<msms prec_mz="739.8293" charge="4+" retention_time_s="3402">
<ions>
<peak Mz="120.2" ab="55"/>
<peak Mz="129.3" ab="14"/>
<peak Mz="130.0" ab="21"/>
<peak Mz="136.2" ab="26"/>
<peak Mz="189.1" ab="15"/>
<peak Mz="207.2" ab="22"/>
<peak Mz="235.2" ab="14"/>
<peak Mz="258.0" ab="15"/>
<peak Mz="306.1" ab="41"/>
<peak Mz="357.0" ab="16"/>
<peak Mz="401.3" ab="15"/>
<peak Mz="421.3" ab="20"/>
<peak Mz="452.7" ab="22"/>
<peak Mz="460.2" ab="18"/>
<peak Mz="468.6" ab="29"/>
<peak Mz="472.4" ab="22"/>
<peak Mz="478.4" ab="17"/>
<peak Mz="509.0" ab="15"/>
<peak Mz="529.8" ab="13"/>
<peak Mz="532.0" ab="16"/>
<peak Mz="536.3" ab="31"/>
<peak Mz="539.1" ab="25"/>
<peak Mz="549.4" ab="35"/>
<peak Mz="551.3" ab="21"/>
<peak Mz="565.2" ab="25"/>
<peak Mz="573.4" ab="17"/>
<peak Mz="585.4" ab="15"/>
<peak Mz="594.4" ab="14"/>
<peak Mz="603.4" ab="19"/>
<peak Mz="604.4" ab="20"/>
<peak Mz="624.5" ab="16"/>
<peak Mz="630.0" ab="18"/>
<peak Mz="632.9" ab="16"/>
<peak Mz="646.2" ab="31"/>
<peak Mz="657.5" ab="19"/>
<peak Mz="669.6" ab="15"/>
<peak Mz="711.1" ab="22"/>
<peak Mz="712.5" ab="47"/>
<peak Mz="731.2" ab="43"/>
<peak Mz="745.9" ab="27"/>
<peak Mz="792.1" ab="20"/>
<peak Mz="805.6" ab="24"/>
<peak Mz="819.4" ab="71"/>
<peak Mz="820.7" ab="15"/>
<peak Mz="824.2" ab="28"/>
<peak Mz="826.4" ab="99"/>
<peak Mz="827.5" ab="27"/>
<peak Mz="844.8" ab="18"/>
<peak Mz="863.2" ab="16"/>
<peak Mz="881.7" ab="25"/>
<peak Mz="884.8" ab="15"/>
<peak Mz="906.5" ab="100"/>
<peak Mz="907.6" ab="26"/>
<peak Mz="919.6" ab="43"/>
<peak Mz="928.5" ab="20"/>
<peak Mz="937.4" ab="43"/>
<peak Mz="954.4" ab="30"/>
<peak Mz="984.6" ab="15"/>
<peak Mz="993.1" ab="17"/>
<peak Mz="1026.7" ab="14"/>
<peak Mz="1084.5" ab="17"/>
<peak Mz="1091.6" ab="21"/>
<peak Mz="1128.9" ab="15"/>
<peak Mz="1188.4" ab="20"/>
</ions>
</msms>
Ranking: {"LKDDAKEVTAGYEC(+57.02)GMSFQNYQDMR": "99%"}
Modifications: carbamidomethylation on C14
Calculated mass: 2955.2837 Da
Explained intensity: 49%
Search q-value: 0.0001
Protein: Translation initiation factor IF-2 (infB, A0A2N9AQR3)
Location: 948-972
Observed mass: 2955.288 Da
Residues the ladder does not order: L1-D4, K6-A10, C14-G15, M24-R25
Annotated peaks:
* 120.2 = immonium F
* 136.2 = immonium Y
* 306.1 = y2
* 357.0 = y5^2+ or b3
* 421.3 = y3
* 472.4 = b4
* 536.3 = b10^2+
* 549.4 = y4
* 551.3 = y8^2+
* 646.2 = b12^2+
* 711.1 = b13^2+
* 712.5 = y5
* 805.6 = y20^3+
* 819.4 = b15^2+
* 826.4 = y6
* 827.5 = y6 M+1
* 884.8 = b23^3+ or b16^2+
* 919.6 = b17-H2O^2+
* 928.5 = b17^2+ or b24^3+
* 937.4 = y7-NH3
* 954.4 = y7
* 993.1 = b18-H2O^2+
* 1084.5 = y8-NH3
* 1128.9 = b11
* 1188.4 = y9

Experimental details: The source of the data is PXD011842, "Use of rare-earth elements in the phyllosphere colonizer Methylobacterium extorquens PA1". Sampled organism(s): Methylorubrum extorquens PA1. Peptides were generated by digestion with trypsin. These are HCD spectra acquired on Orbitrap Fusion. Fragment masses are of low resolution, good to about 0.5 m/z.